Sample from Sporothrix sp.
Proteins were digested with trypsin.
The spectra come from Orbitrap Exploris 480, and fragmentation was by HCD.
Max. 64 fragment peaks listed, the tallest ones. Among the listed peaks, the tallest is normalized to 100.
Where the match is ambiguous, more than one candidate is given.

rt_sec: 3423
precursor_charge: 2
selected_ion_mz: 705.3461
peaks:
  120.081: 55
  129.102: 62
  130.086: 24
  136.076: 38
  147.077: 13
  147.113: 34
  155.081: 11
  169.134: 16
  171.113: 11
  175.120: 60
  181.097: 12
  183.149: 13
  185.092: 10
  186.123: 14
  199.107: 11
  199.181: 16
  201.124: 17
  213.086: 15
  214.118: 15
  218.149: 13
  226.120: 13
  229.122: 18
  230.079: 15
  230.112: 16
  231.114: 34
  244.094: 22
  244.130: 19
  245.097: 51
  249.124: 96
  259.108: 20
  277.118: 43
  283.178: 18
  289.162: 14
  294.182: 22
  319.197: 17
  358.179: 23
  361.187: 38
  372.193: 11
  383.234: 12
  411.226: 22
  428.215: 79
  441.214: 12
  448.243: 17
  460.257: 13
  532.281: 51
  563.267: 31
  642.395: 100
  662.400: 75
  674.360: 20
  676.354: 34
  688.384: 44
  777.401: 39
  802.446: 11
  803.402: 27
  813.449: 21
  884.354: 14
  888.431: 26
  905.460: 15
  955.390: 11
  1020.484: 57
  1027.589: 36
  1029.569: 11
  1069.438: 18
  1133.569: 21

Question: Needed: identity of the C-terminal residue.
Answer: Residue: lysine (K).

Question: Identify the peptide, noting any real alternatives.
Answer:
  EFIDQTIDETAK	0.99

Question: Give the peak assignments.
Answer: y1 147.113, y2 218.149, y3 319.197, y4 448.243, y5 563.267, y6 676.354, y7 777.401, y8 905.460, y9 1020.484, y10 1133.569, b2 277.118, y1-18 129.102, y1-17 130.086, y2-17 201.124, y8-17 888.431, b2-18 259.108, b3-18 372.193, a2 249.124, F immonium 120.081

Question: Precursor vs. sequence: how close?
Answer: The calculated m/z comes out at 705.3434, for an error of +3.9 ppm.

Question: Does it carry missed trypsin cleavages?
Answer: Missed sites: 0.